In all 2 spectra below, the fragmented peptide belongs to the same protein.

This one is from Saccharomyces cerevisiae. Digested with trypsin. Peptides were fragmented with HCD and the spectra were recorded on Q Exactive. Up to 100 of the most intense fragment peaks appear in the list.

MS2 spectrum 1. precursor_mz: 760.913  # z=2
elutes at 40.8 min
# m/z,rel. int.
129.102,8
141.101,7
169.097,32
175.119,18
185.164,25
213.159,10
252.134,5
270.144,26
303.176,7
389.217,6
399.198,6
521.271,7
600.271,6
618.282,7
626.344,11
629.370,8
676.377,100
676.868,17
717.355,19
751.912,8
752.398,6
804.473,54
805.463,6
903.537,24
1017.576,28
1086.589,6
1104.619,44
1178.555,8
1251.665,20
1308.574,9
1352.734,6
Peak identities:
175.119  y1
303.176  y2
676.377  y5
804.473  y6
903.537  y7
1017.576  y8
1104.619  y9
626.344  y10^2
1352.734  y11
676.868  y11^2
169.097  b2
270.144  b3
618.282  b6
717.355  b7
252.134  b3-H2O
399.198  b4-H2O
600.271  b6-H2O
141.101  a2
751.912  p-H2O^2
752.398  p-NH3^2
ID: PATFSNVKPLYQR (confidence 0.99)

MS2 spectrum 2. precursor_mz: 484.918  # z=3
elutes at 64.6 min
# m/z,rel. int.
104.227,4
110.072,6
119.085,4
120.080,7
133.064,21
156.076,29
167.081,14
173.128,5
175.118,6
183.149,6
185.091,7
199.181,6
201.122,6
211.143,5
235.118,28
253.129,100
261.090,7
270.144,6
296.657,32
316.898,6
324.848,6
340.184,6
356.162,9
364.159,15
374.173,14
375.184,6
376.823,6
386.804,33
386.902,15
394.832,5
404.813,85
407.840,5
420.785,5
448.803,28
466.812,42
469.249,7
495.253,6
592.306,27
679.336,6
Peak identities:
156.076  y1
253.129  y2
495.253  y4
592.306  y5
296.657  y5^2
679.336  y6
261.090  b2
374.173  b3
235.118  y2-H2O
364.159  y3-H2O
356.162  b3-H2O
469.249  b4-H2O
167.081  internal SP-H2O
173.128  internal IS-CO
183.149  internal PL-CO
185.091  internal SP
201.122  internal IS
211.143  internal PL
340.184  internal PLE
375.184  internal SSLS
110.072  H immonium
ID: EMIISSLSPLEPH (confidence 0.99)

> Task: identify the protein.
N-terminal acetyltransferase A complex subunit NAT1 (NAT1, P12945).

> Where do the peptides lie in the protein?
PATFSNVKPLYQR (342-354), EMIISSLSPLEPH (832-844).

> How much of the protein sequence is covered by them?
Sequence coverage is 3% (26 of 854 residues).